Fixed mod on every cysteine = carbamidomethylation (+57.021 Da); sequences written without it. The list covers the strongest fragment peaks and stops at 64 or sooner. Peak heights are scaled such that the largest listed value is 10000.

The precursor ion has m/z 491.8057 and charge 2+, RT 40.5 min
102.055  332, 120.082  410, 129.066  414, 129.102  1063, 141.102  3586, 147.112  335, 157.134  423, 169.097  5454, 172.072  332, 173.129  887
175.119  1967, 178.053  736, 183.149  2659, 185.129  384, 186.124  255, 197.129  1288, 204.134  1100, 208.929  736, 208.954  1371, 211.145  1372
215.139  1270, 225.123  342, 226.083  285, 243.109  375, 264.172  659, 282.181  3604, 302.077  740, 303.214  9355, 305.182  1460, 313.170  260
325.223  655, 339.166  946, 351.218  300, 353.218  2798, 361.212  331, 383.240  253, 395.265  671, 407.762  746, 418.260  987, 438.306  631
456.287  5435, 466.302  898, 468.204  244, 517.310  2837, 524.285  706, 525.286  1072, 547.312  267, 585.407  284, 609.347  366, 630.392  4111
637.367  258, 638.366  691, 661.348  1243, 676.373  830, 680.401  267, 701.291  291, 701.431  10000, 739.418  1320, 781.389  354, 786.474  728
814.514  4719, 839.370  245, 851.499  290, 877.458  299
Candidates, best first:
  APIAIVDKR, probability 99%
Chemical formula: C44H79N13O12
Calculated mass: 981.5971 Da
Error: -0.3 ppm
Explained intensity: 71%
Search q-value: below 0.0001
Stretches of unproven order: V6-D7
Peaks accounted for: y1+ (175.12), y2+ (303.21), y4+ (517.31), y5+ (630.39), y6+ (701.43), y6++ (351.22), y7+ (814.51), y7++ (407.76), y8++ (456.29), b2+ (169.10), b3+ (282.18), b4+ (353.22), b5+ (466.30), b7+ (680.40), b3-H2O+ (264.17), a2+ (141.10), a4+ (325.22), a5+ (438.31), internal IA-CO (157.13), internal PI-CO (183.15), internal IA (185.13), internal PI (211.15), internal PIAI (395.27)

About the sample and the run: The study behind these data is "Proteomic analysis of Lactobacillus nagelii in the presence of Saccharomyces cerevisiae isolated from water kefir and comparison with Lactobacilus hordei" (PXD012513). Cultures TCA-precipitated, acetone washed, urea lysis with glass-bead disruption, DTT reduction, chloroacetamide alkylation, trypsin digestion, C18 desalting; nanoLC C18 120 min gradient on Q Exactive HF, data-dependent HCD, label-free. Experimental condition: organism: Liquorilactobacillus hordei; strain: TMW 1.1822; material: whole culture cells; treatment: none (single culture); time: 10 hour; medium: water kefir medium. For digestion, trypsin was used. The measurements used Q Exactive HF as the mass spectrometer and HCD for fragmentation.